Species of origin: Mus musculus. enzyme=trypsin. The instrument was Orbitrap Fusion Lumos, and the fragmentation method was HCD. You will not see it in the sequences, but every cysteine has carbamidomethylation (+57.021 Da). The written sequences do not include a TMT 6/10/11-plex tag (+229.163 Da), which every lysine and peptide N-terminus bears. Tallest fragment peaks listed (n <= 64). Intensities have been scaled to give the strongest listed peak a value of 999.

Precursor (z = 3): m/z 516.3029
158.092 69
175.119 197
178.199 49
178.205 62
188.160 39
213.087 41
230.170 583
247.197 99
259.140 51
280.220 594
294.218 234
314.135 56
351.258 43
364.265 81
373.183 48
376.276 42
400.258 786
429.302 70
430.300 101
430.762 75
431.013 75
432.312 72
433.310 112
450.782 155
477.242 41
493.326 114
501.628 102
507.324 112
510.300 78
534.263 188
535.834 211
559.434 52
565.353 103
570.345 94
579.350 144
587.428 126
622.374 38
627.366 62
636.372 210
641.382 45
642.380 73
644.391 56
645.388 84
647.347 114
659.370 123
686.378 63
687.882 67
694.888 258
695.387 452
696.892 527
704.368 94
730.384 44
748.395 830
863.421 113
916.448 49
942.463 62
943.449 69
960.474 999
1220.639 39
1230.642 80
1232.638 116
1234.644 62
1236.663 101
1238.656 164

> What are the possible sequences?
KPDTLGSNTR
How sure: near certain

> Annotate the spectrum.
175.119 y1; 477.242 y4; 534.263 y5; 647.347 y6; 748.395 y7; 863.421 y8; 960.474 y9; 587.428 b1; 294.218 b1(2+); 400.258 b3(2+); 450.782 b4(2+); 507.324 b5(2+); 535.834 b6(2+); 579.350 b7(2+); 636.372 b8(2+); 158.092 y1-NH3; 259.140 y2-NH3; 373.183 y3-NH3; 730.384 y7-H2O; 942.463 y9-H2O; 943.449 y9-NH3; 570.345 b7-H2O(2+); 627.366 b8-H2O(2+); 559.434 a1; 510.300 precursor-H2O(3+); 213.087 int PD; 314.135 int PDT; 230.170 tag ion